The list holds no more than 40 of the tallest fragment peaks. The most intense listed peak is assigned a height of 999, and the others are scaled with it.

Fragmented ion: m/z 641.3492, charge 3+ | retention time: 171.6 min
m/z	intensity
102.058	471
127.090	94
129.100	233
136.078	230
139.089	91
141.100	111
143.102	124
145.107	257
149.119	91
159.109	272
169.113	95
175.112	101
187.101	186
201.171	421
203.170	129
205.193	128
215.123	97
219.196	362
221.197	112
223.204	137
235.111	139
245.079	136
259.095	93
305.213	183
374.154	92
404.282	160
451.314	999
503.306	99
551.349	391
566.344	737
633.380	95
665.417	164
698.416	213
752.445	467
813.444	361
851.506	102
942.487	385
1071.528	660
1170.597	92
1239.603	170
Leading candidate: (itraq8)-FVFN(deam)EEVSVDK(itraq8) - confident, 98%
Modified residues: an iTRAQ 8-plex tag on the N-terminus, deamidation on N4 and an iTRAQ 8-plex tag on K11 | Mass error: -1.9 ppm | Explained intensity: 50% | Bond coverage: 9 of 10 | Measured neutral mass: 1921.026 Da | Order not shown by the fragments: F1-V2
Matched peaks:
whole tag: 305.213
y1: 451.314
b2: 551.349
y2: 566.344
y3: 665.417
b3: 698.416
y4: 752.445
b4: 813.444
y5: 851.506
b5: 942.487
b6: 1071.528
b7: 1170.597

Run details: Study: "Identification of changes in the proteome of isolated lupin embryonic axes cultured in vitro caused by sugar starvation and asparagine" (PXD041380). Species listed for the study: Lupinus albus and Lupinus mutabilis. The study asks how sugar starvation and asparagine feeding change the proteome of lupin embryonic axes, with a focus on lipid breakdown, peroxisomes and autophagy. Embryonic axes of white lupin and Andean lupin were isolated from imbibed seeds and cultured for 96 h in the dark on Heller medium with or without 60 mM sucrose, each with or without 35 mM asparagine. Proteins were compared by multiplexed iTRAQ labelling in three independent experiments. Experimental condition: material: embryonic axes; time: 96 h in vitro culture; medium: Heller medium. Proteins were subjected to digestion with trypsin. Spectra were acquired on Q Exactive.